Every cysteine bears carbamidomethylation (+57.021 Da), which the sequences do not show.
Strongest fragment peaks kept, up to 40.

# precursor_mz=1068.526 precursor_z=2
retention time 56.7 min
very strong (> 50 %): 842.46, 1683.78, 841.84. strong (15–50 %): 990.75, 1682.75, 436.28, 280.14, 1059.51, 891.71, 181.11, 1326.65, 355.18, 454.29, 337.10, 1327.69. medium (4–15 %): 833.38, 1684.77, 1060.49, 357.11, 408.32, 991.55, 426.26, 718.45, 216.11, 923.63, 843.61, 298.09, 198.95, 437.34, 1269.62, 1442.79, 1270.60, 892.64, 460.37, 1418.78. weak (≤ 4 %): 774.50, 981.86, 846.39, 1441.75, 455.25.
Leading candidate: GVPTVPGSDGPLPEDEETALR
Confidence in the match: confident
Other candidates: -
Modifications: none | Molecular formula: C91H146N24O35 | Monoisotopic mass: 2135.0382 Da | Bond coverage: 9 of 20 | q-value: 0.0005 | Specificity: one end was not made by the enzyme | Residues whose order the peaks leave open: G1-V2, P3-T4, P6-S8, P11-E14, T18-R21
Assigned peaks: 841.84 -> y16^2+, 990.75 -> y19^2+, 1682.75 -> y16, 436.28 -> b5-H2O, 891.71 -> y17^2+, 1326.65 -> y12, 355.18 -> b4, 454.29 -> b5, 337.10 -> b4-H2O, 1327.69 -> y12 isotope, 833.38 -> y7, 426.26 -> a5, 718.45 -> y6, 437.34 -> b5-H2O isotope, 1269.62 -> y11, 1270.60 -> y11 isotope, 460.37 -> y4, 1418.78 -> b15, 1441.75 -> y13, 455.25 -> b5 isotope

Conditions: Enzyme used for proteolysis: trypsin. Setup: Orbitrap Fusion, HCD. Fragment masses are of low resolution, good to about 0.5 m/z.